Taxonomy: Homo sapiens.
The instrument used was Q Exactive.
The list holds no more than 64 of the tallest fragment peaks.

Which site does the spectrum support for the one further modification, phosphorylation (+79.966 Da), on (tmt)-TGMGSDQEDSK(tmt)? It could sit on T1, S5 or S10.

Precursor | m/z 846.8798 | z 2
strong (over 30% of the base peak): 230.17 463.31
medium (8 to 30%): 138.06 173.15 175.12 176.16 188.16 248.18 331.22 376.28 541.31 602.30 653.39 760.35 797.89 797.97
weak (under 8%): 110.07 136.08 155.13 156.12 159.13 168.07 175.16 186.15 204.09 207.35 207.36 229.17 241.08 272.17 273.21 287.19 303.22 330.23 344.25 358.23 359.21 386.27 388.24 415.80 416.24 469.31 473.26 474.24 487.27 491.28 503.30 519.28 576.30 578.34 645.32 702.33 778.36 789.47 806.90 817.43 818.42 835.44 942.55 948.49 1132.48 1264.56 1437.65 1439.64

site: S5 | peptide: (tmt)-TGMGS(ph)DQEDSK(tmt). Modification at S5 explains b1 at 331.22, b2 at 388.24 and b3 at 519.28; modification at T1 does not. ion(s): y2 at 463.31, y3 at 578.34 and y5 at 835.44 | fits: S5 | does not fit: S10.

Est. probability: 0.99
Ions assigned: 230.17 = tag ion; 463.31 = y2; 376.28 = y1; 760.35 = b6-H3PO4; 797.89 = prec-H3PO4^2; 331.22 = b1; 519.28 = b3; 835.44 = y5; 388.24 = b2; 1132.48 = b9-H3PO4; 303.22 = a1; 578.34 = y3; 645.32 = b5-H3PO4; 818.42 = y5-NH3; 491.28 = a3; 1264.56 = y10-H3PO4; 576.30 = b4; 817.43 = y5-H2O